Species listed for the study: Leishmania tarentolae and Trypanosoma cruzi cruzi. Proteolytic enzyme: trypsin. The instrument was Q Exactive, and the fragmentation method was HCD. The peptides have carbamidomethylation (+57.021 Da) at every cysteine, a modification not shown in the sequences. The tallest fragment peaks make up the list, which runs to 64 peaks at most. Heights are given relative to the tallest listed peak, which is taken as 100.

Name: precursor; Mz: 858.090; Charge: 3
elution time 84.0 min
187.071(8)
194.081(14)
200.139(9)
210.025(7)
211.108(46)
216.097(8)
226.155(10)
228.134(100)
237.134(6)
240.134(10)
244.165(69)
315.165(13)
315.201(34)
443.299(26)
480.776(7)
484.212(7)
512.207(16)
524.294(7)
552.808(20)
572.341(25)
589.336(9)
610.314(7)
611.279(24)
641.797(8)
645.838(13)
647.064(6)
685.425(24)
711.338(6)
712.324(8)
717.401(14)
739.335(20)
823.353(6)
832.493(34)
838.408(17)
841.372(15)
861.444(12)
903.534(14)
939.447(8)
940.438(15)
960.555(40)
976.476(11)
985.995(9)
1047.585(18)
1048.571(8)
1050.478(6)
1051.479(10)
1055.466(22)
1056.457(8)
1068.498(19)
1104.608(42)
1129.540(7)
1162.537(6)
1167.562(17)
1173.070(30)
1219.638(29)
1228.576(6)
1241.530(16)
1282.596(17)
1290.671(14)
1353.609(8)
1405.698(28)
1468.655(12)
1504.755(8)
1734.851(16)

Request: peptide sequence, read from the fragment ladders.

The precursor sits at m/z 858.090 with charge 3+, so the neutral mass is 2571.248 Da.

With water plus a proton (19.018) as the starting point, the y ladder from the C-terminus reads:
y2 244.165: +225.147 = maybe K + P; order not shown
y3 315.201: +71.036 = A
y4 443.299: +128.098 = K
y5 572.341: +129.042 = E
y6 685.425: +113.084 = L/I
y7 832.493: +147.068 = F
y8 903.534: +71.041 = A
y9 960.555: +57.021 = G
y10 1047.585: +87.030 = S
y11 1104.608: +57.023 = G
y12 1219.638: +115.030 = D
y13 1290.671: +71.033 = A
y14 1405.698: +115.027 = D
y15 1504.755: +99.057 = V
y17 1734.851: +230.096 = maybe E + T, or M + V; order not shown
Step from the last y ion to MH+: 837.40 = an unread stretch

b series, read from the N-terminus, starting from a proton (1.007):
b2 228.134: +227.127 = maybe A + R, or L/I + N, or Q + V; order not shown
b3 315.165: +87.031 = S
b ion 739.335: +424.170 = an unread stretch
b ion 838.408: +99.073 = V
b ion 939.447: +101.039 = T
b ion 1068.498: +129.051 = E
b ion 1167.562: +99.064 = V
b ion 1282.596: +115.034 = D
b ion 1468.655: +186.059 = maybe A + D, or E + G; order not shown

Result: [227.127]S[424.170]VTEVDADGSGAFLEKA[225.147], incomplete where a mass is shown. Read L as L or I.

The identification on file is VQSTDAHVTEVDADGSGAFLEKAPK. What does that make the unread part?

227.127: VQ, 227.127 by calculation
424.170: TDAH, 424.171 by calculation
225.147: PK, 225.148 by calculation
Whole peptide: calculated 2571.245 Da, measured 2571.248.

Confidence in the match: confident
Annotated peaks: y2 +PK 244.165, y3 +A 315.201, y4 +K 443.299, y5 +E 572.341, y6 +L 685.425, y7 +F 832.493, y8 +A 903.534, y9 +G 960.555, y9++ 480.776, y10 +S 1047.585, y10++ 524.294, y11 +G 1104.608, y11++ 552.808, y12 +D 1219.638, y12++ 610.314, y13 +A 1290.671, y13++ 645.838, y14 +D 1405.698, y15 +V 1504.755, y17 +TE 1734.851, y19++ +HV 985.995, y23++ 1173.070, b2 +VQ 228.134, b3 +S 315.165, b7 739.335, b8 +V 838.408, b9 +T 939.447, b10 +E 1068.498, b11 +V 1167.562, b12 +D 1282.596, b12++ 641.797, b13 +A 1353.609, b14 +D 1468.655, b22++ 1129.540, y2-H2O 226.155, y24-NH3++ 1228.576, b2-NH3 211.108, b10-H2O 1050.478, b10-NH3 1051.479, a2 200.139, a7 711.338, int(DA) 187.071, int(QS) 216.097, int(HV) 237.134